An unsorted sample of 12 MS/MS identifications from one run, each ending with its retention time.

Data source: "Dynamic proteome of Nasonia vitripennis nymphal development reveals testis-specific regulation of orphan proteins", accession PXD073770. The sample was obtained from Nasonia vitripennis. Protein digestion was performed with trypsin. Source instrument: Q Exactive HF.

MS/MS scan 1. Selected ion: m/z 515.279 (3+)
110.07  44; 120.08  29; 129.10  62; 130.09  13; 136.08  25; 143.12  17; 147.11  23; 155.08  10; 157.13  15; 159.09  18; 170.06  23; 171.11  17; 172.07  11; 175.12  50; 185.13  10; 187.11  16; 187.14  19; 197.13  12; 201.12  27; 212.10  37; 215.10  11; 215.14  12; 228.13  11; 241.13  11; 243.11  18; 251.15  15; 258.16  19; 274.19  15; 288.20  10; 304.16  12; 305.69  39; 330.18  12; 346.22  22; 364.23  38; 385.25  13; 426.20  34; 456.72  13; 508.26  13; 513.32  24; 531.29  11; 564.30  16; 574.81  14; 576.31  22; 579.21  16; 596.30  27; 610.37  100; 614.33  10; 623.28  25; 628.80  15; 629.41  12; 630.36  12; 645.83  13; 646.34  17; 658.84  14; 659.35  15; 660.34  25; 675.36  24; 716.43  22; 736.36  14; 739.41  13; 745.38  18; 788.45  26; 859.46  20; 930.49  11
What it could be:
#1 HIIPDTQEPGAPLR	0.99
Identified fragments: 110.07 = immonium H; 175.12 = y(1); 251.15 = b(2); 288.20 = y(2); 305.69 = y(6)^2; 330.18 = b(6)-H2O^2; 346.22 = b(3)-H2O; 364.23 = b(3); 385.25 = y(3); 513.32 = y(5); 576.31 = b(5); 610.37 = y(6); 659.35 = b(6)-H2O; 739.41 = y(7)
Recorded at 41.9 min

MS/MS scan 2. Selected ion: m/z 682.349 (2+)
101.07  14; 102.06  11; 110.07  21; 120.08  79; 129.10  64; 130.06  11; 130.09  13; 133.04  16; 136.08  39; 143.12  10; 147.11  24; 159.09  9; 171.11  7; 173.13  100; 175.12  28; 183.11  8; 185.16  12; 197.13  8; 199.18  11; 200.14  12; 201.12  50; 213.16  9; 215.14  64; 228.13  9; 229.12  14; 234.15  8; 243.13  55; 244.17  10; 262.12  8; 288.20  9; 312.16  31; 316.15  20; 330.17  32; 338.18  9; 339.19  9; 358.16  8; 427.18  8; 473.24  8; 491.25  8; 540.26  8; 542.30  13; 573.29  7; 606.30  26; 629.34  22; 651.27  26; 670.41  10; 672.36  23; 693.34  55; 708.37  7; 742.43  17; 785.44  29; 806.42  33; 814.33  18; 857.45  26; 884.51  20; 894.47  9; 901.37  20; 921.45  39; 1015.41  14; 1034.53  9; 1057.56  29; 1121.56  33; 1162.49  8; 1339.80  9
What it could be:
#1 LESLDLSGNM[Oxidation]IR	0.99
Identified fragments: 102.06 = immonium E; 175.12 = y(1); 215.14 = a(2); 243.13 = b(2); 288.20 = y(2); 312.16 = b(3)-H2O; 330.17 = b(3); 540.26 = b(5)-H2O; 542.30 = y(5)-CH4SO; 606.30 = y(5); 629.34 = y(6)-CH4SO; 693.34 = y(6); 742.43 = y(7)-CH4SO; 806.42 = y(7); 857.45 = y(8)-CH4SO; 921.45 = y(8); 1034.53 = y(9); 1057.56 = y(10)-CH4SO; 1121.56 = y(10)
Probable co-eluting peptide: LSDKEVLVFNSYC[Carbamidomethyl]EQSK (3+), giving 147.11 = y(1); 201.12 = b(2); 234.15 = y(2); 316.15 = b(3); 491.25 = y(4); 573.29 = b(5); 651.27 = y(5); 672.36 = b(6); 785.44 = b(7); 814.33 = y(6); 884.51 = b(8); 901.37 = y(7); 1162.49 = y(9)
Recorded at 55.4 min

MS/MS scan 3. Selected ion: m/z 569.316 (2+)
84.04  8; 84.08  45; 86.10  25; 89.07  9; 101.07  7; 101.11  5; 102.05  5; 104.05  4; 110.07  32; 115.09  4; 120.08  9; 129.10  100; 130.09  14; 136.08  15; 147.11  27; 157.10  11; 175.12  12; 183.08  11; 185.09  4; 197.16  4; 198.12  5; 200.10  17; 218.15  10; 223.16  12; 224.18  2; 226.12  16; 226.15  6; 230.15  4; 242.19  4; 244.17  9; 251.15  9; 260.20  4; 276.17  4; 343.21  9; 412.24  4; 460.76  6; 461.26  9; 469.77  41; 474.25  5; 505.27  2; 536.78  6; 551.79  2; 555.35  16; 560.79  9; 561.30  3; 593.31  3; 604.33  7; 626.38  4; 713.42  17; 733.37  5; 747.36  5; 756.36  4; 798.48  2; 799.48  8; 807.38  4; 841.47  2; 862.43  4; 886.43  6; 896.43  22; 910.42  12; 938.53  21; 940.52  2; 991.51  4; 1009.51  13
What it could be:
#1 KLYESGELAK	0.90
Identified fragments: 84.04 = immonium E-H2O; 84.08 = immonium K-NH3; 86.10 = immonium L/I; 101.11 = a(1); 102.05 = immonium E; 129.10 = y(1)-H2O; 130.09 = y(1)-NH3; 136.08 = immonium Y; 147.11 = y(1); 218.15 = y(2); 224.18 = b(2)-H2O; 242.19 = b(2); 505.27 = y(9)^2; 560.79 = precursor-NH3^2; 604.33 = y(6); 733.37 = y(7); 807.38 = b(7); 896.43 = y(8); 991.51 = b(9); 1009.51 = y(9)
Probable co-eluting peptide: AQPQSAPPTIK (2+), giving 200.10 = b(2); 260.20 = y(2); 555.35 = y(5); 626.38 = y(6); 713.42 = y(7); 841.47 = y(8); 938.53 = y(9)
Recorded at 22.5 min

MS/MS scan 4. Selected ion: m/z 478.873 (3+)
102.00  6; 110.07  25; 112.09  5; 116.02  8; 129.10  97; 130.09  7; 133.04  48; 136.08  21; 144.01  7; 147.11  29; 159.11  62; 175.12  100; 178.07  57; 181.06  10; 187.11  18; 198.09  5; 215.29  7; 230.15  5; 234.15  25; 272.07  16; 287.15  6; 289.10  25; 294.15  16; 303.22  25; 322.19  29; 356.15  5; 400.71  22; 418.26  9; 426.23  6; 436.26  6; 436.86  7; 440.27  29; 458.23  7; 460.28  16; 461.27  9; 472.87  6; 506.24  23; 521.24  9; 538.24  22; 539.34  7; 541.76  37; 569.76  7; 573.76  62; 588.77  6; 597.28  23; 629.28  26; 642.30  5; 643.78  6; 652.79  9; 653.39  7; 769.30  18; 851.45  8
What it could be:
#1 C[Carbamidomethyl]QAC[Carbamidomethyl]DM[Oxidation]NVHKR	0.99
Identified fragments: 110.07 = immonium H; 112.09 = immonium R-NH3; 133.04 = a(1); 175.12 = y(1); 272.07 = b(2)-NH3; 289.10 = b(2); 303.22 = y(2); 400.71 = y(6)^2; 426.23 = y(7)-CH4SO^2; 440.27 = y(3); 458.23 = y(7)^2; 472.87 = precursor-H2O^3; 506.24 = y(8)-CH4SO^2; 538.24 = y(8)^2; 539.34 = y(4); 541.76 = y(9)-CH4SO^2; 573.76 = y(9)^2; 629.28 = y(10)-NH3^2; 653.39 = y(5); 851.45 = y(7)-CH4SO
Recorded at 4.2 min

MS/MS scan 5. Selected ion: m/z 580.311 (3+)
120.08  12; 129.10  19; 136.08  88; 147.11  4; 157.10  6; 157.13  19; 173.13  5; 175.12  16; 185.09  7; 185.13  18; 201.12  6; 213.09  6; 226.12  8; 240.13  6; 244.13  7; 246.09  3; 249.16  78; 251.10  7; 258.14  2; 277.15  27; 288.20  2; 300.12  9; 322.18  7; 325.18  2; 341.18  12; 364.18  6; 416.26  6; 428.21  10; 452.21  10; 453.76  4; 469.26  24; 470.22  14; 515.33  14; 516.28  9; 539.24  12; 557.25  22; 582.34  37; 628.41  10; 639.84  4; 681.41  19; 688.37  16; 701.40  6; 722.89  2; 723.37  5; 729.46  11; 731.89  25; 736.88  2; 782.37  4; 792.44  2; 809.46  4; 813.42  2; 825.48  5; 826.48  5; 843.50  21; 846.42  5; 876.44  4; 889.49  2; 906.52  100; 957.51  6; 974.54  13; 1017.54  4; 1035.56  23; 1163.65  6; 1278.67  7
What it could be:
#1 LYSPDKEPQVIFFR	0.99
Identified fragments: 120.08 = immonium F; 136.08 = immonium Y; 157.10 = int. SP-CO; 175.12 = y(1); 185.09 = int. SP; 213.09 = int. PD; 226.12 = int. PQ; 240.13 = int. KE-H2O; 244.13 = int. DK; 249.16 = a(2); 251.10 = int. YS; 258.14 = int. KE; 277.15 = b(2); 300.12 = int. SPD; 322.18 = y(2); 325.18 = int. PQV; 341.18 = int. PDK; 364.18 = b(3); 428.21 = int. SPDK; 453.76 = y(7)^2; 469.26 = y(3); 582.34 = y(4); 639.84 = y(10)^2; 681.41 = y(5); 688.37 = y(11)^2; 722.89 = y(12)-H2O^2; 723.37 = y(12)-NH3^2; 731.89 = y(12)^2; 792.44 = y(6)-NH3; 809.46 = y(6); 813.42 = y(13)^2; 889.49 = y(7)-NH3; 906.52 = y(7); 1017.54 = y(8)-H2O; 1035.56 = y(8); 1163.65 = y(9); 1278.67 = y(10)
Recorded at 67.0 min

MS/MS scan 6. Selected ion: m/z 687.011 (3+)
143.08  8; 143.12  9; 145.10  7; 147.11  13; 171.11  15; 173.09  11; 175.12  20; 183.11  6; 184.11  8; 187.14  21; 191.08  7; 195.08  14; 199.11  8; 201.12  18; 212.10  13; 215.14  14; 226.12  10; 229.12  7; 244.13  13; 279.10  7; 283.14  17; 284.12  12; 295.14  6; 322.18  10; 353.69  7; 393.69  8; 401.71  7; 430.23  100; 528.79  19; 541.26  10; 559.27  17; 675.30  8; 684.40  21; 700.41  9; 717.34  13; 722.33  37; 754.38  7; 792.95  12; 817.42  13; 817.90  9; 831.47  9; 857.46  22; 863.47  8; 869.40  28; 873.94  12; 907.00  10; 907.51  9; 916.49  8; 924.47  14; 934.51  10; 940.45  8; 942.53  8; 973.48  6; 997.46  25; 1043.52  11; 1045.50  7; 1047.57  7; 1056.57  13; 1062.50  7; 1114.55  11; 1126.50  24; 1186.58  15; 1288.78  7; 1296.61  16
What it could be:
#1 NPTLSLHGIEGAFYEPGEK	0.99
Identified fragments: 143.12 = int. GI-CO; 147.11 = y(1); 171.11 = int. GI; 183.11 = int. LS-H2O; 184.11 = a(2); 187.14 = int. TL-CO; 195.08 = b(2)-NH3; 199.11 = int. PT; 201.12 = int. LS; 212.10 = b(2); 215.14 = int. TL; 284.12 = int. EPG; 295.14 = b(3)-H2O; 401.71 = b(8)-H2O^2; 430.23 = y(4); 541.26 = y(5)-H2O; 559.27 = y(5); 717.34 = y(13)^2; 722.33 = y(6); 869.40 = y(7); 873.94 = y(16)^2; 916.49 = b(9)-NH3; 924.47 = y(17)^2; 940.45 = y(8); 997.46 = y(9); 1126.50 = y(10); 1296.61 = y(12)
Recorded at 70.2 min

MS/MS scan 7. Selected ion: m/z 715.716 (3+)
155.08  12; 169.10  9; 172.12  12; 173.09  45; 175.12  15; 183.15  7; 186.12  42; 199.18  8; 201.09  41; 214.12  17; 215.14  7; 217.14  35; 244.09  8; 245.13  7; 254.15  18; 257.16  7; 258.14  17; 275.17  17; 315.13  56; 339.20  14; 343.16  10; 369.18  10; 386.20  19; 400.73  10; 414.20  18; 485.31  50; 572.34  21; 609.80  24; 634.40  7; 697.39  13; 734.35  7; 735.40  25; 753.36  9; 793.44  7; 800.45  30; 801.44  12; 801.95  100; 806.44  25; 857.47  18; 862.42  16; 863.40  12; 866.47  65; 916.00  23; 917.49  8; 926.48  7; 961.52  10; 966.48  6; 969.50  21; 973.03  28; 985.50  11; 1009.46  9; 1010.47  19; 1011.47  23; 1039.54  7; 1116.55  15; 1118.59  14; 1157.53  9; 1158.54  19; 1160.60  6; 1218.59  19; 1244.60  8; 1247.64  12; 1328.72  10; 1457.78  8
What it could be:
#1 AENVEPLRGPIYAYSPLQK	0.99
Identified fragments: 155.08 = int. GP; 173.09 = a(2); 186.12 = int. NV-CO; 201.09 = b(2); 214.12 = int. NV; 244.09 = int. EN; 257.16 = y(2)-H2O; 258.14 = y(2)-NH3; 275.17 = y(2); 315.13 = b(3); 339.20 = int. PLQ; 343.16 = int. ENV; 386.20 = a(4); 414.20 = b(4); 485.31 = y(4); 572.34 = y(5); 634.40 = int. PLRGPI; 735.40 = y(6); 793.44 = y(14)-NH3^2; 801.95 = y(14)^2; 806.44 = y(7); 857.47 = y(15)-H2O^2; 866.47 = y(15)^2; 916.00 = y(16)^2; 969.50 = y(8); 973.03 = y(17)^2
Recorded at 64.0 min

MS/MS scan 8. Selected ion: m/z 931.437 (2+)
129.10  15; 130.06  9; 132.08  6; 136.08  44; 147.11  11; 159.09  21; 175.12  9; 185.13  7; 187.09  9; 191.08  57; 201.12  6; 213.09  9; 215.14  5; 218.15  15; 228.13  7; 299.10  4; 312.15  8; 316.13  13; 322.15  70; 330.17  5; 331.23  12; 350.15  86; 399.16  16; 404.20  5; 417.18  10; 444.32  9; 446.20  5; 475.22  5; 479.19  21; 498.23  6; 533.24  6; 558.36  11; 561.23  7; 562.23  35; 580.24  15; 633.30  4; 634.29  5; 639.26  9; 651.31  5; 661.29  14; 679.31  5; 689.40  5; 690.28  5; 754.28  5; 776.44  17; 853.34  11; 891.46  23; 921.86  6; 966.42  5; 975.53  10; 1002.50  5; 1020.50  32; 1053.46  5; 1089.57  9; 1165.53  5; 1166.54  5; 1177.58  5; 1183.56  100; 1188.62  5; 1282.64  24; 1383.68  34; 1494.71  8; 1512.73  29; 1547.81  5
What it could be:
#1 YWETVYEDSMNLIAK	0.99
Identified fragments: 129.10 = y(1)-H2O; 136.08 = immonium Y; 147.11 = y(1); 159.09 = immonium W; 185.13 = int. IA; 201.12 = y(2)-NH3; 218.15 = y(2); 228.13 = int. NL; 312.15 = int. ETV-H2O; 316.13 = int. WE; 322.15 = a(2); 330.17 = int. ETV; 331.23 = y(3); 350.15 = b(2); 399.16 = int. WET-H2O; 417.18 = int. WET; 444.32 = y(4); 446.20 = int. SMNL; 479.19 = b(3); 558.36 = y(5); 562.23 = b(4)-H2O; 580.24 = b(4); 633.30 = y(11)-NH3^2; 651.31 = a(5); 661.29 = b(5)-H2O; 679.31 = b(5); 689.40 = y(6); 776.44 = y(7); 891.46 = y(8); 1002.50 = y(9)-H2O; 1020.50 = y(9); 1166.54 = y(10)-NH3; 1183.56 = y(10); 1282.64 = y(11); 1383.68 = y(12); 1494.71 = y(13)-H2O; 1512.73 = y(13)
Recorded at 83.3 min

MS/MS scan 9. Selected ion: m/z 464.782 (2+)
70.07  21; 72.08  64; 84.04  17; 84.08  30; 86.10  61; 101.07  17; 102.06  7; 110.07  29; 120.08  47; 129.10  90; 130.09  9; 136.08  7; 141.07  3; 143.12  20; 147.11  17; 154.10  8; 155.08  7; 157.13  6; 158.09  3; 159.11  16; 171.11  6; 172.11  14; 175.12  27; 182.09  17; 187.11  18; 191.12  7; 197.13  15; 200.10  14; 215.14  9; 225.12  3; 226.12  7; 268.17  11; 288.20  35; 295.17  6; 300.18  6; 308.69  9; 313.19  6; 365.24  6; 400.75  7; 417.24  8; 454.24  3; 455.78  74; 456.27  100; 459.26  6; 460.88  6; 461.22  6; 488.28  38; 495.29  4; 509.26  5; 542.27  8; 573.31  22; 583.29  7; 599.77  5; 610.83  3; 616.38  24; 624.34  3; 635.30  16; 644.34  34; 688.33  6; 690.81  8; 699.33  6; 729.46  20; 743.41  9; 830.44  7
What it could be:
#1 QALKAELR	0.99
Identified fragments: 84.04 = immonium E-H2O; 84.08 = immonium K-NH3; 86.10 = immonium L/I; 101.07 = a(1); 102.06 = immonium E; 158.09 = y(1)-NH3; 172.11 = a(2); 175.12 = y(1); 182.09 = b(2)-H2O; 200.10 = b(2); 288.20 = y(2); 295.17 = b(3)-H2O; 300.18 = y(5)-NH3^2; 308.69 = y(5)^2; 313.19 = b(3); 365.24 = y(6)^2; 400.75 = y(7)^2; 417.24 = y(3); 455.78 = precursor-H2O^2; 456.27 = precursor-NH3^2; 488.28 = y(4); 495.29 = b(5)-NH3; 616.38 = y(5); 624.34 = b(6)-NH3; 729.46 = y(6)
Probable co-eluting peptide: VSVANGQVR (2+), giving 187.11 = b(2); 459.26 = y(4); 573.31 = y(5); 644.34 = y(6); 743.41 = y(7); 830.44 = y(8)
Recorded at 19.3 min

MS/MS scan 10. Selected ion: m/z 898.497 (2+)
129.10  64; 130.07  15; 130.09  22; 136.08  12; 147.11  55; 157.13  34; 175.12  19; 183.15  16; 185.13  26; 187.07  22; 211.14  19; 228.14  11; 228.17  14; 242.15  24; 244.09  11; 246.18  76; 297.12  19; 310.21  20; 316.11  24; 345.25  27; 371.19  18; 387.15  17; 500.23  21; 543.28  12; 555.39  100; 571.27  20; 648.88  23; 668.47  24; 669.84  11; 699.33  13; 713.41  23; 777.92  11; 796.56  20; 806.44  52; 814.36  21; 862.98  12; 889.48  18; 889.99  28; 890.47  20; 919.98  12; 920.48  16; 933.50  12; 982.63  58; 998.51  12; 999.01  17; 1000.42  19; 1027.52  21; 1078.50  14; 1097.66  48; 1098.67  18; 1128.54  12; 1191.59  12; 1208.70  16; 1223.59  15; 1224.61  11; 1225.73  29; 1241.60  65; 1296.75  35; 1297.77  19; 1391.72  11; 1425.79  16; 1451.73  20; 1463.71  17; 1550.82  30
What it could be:
#1 ALGEEAQDGEKLPLVVK	0.99
Identified fragments: 129.10 = y(1)-H2O; 130.09 = y(1)-NH3; 147.11 = y(1); 157.13 = a(2); 183.15 = int. LP-CO; 185.13 = b(2); 187.07 = int. GE; 211.14 = int. LP; 228.17 = y(2)-H2O; 242.15 = b(3); 244.09 = int. QD; 246.18 = y(2); 310.21 = int. PLV; 316.11 = int. GEE; 345.25 = y(3); 371.19 = b(4); 387.15 = int. GEEA; 500.23 = b(5); 543.28 = a(6); 555.39 = y(5); 571.27 = b(6); 648.88 = y(12)^2; 668.47 = y(6); 669.84 = b(13)^2; 699.33 = b(7); 713.41 = y(13)^2; 777.92 = y(14)^2; 796.56 = y(7); 806.44 = y(15)^2; 814.36 = b(8); 862.98 = y(16)^2; 889.48 = precursor-H2O^2; 889.99 = precursor-NH3^2; 982.63 = y(9); 1000.42 = b(10); 1097.66 = y(10); 1208.70 = y(11)-NH3; 1223.59 = b(12)-H2O; 1241.60 = b(12); 1296.75 = y(12); 1425.79 = y(13); 1451.73 = b(14); 1550.82 = b(15)
Recorded at 53.4 min

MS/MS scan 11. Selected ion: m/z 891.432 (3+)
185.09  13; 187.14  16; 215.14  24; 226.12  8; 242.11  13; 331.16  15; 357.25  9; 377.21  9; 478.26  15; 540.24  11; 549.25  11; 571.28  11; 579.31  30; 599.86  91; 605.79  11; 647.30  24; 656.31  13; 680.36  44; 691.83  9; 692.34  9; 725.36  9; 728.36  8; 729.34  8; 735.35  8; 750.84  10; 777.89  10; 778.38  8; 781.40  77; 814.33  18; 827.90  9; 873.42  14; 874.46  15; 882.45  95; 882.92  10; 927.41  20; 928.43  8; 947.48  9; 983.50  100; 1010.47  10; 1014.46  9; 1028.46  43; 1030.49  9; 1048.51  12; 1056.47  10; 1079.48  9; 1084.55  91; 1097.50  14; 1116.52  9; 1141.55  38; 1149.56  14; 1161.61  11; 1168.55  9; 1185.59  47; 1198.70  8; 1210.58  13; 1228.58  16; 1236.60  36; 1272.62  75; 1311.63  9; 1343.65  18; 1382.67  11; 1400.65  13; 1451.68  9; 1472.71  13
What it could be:
#1 ITPEHFSSEISTASTTTTTTTTTTR	0.99
Identified fragments: 187.14 = a(2); 215.14 = b(2); 377.21 = y(3); 478.26 = y(4); 571.28 = b(10)^2; 579.31 = y(5); 605.79 = b(11)-H2O^2; 656.31 = b(12)-H2O^2; 680.36 = y(6); 691.83 = b(13)-H2O^2; 692.34 = b(13)-H2O^2 iso1; 725.36 = b(6); 735.35 = b(14)-H2O^2; 781.40 = y(7); 882.45 = y(8); 983.50 = y(9); 1028.46 = b(9); 1084.55 = y(10); 1141.55 = b(10); 1185.59 = y(11); 1210.58 = b(11)-H2O; 1228.58 = b(11); 1272.62 = y(12); 1343.65 = y(13); 1400.65 = b(13)
Recorded at 46.3 min

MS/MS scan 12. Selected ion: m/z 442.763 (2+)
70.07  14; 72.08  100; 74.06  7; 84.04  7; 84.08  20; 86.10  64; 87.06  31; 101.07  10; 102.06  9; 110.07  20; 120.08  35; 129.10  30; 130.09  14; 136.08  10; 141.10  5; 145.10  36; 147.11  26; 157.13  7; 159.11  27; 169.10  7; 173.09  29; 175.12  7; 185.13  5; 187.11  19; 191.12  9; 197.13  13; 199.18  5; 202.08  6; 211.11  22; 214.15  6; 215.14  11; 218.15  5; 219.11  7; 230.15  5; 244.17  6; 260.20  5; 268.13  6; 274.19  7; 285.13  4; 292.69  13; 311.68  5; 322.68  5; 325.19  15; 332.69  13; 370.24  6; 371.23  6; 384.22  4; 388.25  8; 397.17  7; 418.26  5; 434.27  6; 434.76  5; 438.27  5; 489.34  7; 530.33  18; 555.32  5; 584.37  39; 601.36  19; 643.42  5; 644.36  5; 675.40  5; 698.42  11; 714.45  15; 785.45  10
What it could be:
#1 VSNPVQLK	0.99
Identified fragments: 70.07 = immonium P; 72.08 = immonium V; 84.04 = immonium Q-NH3; 84.08 = immonium K-NH3; 86.10 = immonium L/I; 87.06 = immonium N; 101.07 = immonium Q; 129.10 = y(1)-H2O; 130.09 = y(1)-NH3; 147.11 = y(1); 159.11 = a(2); 169.10 = b(2)-H2O; 187.11 = b(2); 197.13 = int. PV; 202.08 = int. SN; 244.17 = y(4)^2; 260.20 = y(2); 292.69 = y(5)^2; 325.19 = int. PVQ; 371.23 = y(3)-NH3; 384.22 = y(7)-H2O^2; 388.25 = y(3); 438.27 = int. PVQL; 584.37 = y(5); 698.42 = y(6); 785.45 = y(7)
Recorded at 30.1 min